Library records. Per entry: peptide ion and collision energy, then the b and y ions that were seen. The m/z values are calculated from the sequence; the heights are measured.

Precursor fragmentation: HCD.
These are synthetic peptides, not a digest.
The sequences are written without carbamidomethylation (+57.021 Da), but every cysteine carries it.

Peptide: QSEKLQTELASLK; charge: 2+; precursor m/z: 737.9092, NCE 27
147.113 39 y1
216.098 15 b2
260.197 26 y2
345.140 18 b3
347.229 49 y3
418.266 20 y4
531.350 18 y5
564.798 19 b10++
565.843 30 y10++
586.320 21 b5
630.364 16 y11++
664.856 16 b12++
673.880 37 y12++
761.440 42 y7
889.499 75 y8
1002.583 100 y9
1128.589 17 b10
1130.678 33 y10
1259.721 21 y11

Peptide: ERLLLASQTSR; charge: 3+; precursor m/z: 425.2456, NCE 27
175.119 14 y1
246.132 5 y4++
256.663 2 b4++
262.151 15 y2
286.151 4 b2
289.648 10 y5++
313.205 4 b5++
348.724 3 b6++
363.199 74 y3
392.240 4 b7++
399.235 19 b3
491.257 52 y4
512.319 98 b4
578.289 86 y5
625.403 100 b5
649.326 49 y6
696.440 58 b6
762.410 4 y7
783.472 6 b7

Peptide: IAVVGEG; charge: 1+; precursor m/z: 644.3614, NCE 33
185.128 91 b2
205.082 10 y2
262.103 20 y3
284.197 100 b3
361.172 19 y4
383.265 7 b4
440.287 3 b5
460.240 3 y5
569.329 2 b6

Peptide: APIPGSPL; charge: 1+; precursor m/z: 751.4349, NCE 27
169.097 4 b2
229.155 20 y2
282.181 6 b3
316.187 5 y3
379.234 2 b4
436.255 2 b5
470.261 100 y5
523.287 17 b6
583.345 4 y6
680.398 1 y7

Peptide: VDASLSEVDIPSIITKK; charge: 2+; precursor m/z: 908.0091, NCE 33
147.113 7 y1
215.103 34 b2
275.208 10 y2
286.140 22 b3
373.172 22 b4
376.255 27 y3
486.256 10 b5
489.340 25 y4
573.288 3 b6
602.424 5 y5
665.385 4 y12++
689.456 5 y6
702.330 9 b7
765.443 2 y14++
786.508 100 y7
800.961 3 y15++
899.592 31 y8
916.426 9 b9
1014.619 46 y9
1029.510 2 b10
1113.688 31 y10
1242.730 18 y11
1329.762 44 y12
1442.846 7 y13
1529.879 2 y14

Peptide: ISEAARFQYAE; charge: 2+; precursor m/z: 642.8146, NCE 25
148.060 55 y1
201.123 43 b2
219.098 83 y2
330.166 9 b3
382.161 42 y3
401.203 11 b4
452.238 33 b8++
472.240 3 b5
478.235 1 y8++
510.219 7 y4
533.769 61 b9++
542.757 6 y9++
569.288 32 b10++
586.273 6 y10++
628.341 22 b6
657.288 5 y5
775.410 14 b7
813.389 19 y6
884.426 37 y7
903.468 100 b8
955.463 44 y8
1066.532 75 b9
1084.506 54 y9
1137.569 35 b10
1171.538 61 y10

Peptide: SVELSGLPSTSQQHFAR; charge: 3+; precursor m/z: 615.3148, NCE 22
187.108 37 b2
316.150 32 b3
393.224 1 y3
429.234 11 b4
516.266 7 b5
530.283 1 y4
531.260 2 y9++
573.288 2 b6
579.786 100 y10++
636.328 9 y11++
664.839 48 y12++
686.372 4 b7
708.355 81 y13++
764.897 42 y14++
829.418 61 y15++
873.433 1 y7
1158.565 7 y10

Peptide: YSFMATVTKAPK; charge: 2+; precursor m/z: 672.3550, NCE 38
147.113 27 y1
244.166 100 y2
251.103 34 b2
315.203 34 y3
398.171 15 b3
443.298 19 y4
544.345 34 y5
643.414 17 y6
744.461 43 y7
815.499 61 y8
946.539 22 y9
1093.607 6 y10

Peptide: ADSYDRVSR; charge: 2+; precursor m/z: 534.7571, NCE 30
175.119 6 y1
187.071 4 b2
259.164 21 y4++
262.151 2 y2
274.103 2 b3
361.219 3 y3
398.209 1 y6++
441.725 100 y7++
499.239 2 y8++
708.295 1 b6
894.395 3 b8

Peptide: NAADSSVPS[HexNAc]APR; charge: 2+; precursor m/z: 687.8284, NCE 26
186.087 7 b2
257.124 19 b3
272.172 5 y2
343.209 2 y3
372.151 14 b4
459.183 8 b5
546.215 7 b6
633.320 2 y4
645.284 11 b7
730.373 100 y5
829.441 11 y6
916.473 19 y7
1003.505 18 y8
1118.532 33 y9
1189.570 18 y10

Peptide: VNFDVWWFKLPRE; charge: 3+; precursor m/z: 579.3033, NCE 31
148.060 13 y1
214.119 49 b2
395.235 13 y6++
401.214 38 y3
476.214 10 b4
488.274 21 y7++
514.298 41 y4
581.314 51 y8++
630.848 46 y9++
642.393 38 y5
688.362 49 y10++
761.896 100 y11++
789.462 56 y6
818.917 79 y12++
975.541 41 y7
1161.620 21 y8